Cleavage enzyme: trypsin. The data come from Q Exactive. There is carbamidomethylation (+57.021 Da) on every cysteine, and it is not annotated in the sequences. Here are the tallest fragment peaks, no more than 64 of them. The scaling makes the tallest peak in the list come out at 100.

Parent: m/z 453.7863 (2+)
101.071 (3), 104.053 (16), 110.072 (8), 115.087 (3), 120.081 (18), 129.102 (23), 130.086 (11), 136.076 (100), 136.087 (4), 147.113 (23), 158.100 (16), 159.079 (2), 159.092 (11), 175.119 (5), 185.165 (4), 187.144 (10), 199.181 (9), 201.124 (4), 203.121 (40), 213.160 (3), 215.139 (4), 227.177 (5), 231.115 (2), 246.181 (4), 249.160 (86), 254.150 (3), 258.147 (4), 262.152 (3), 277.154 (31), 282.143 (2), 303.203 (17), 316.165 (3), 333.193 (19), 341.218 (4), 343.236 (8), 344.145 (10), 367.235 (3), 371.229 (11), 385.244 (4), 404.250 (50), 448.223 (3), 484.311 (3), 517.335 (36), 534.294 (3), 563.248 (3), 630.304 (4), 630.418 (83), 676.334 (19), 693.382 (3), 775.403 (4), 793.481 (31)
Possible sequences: {"LYIITGVK": "99%"}
Precursor error: -0.6 ppm
Observed mass: 905.558 Da
Identified fragments: 129.102 = y1-H2O | 130.086 = y1-NH3 | 136.076 = Imm-Y | 147.113 = y1 | 187.144 = int. IT-CO | 199.181 = int. II-CO | 215.139 = int. IT | 227.177 = int. II | 246.181 = y2 | 249.160 = a2 | 258.147 = int. TGV | 277.154 = b2 | 303.203 = y3 | 371.229 = int. ITGV | 385.244 = int. IITG | 404.250 = y4 | 517.335 = y5 | 630.418 = y6 | 793.481 = y7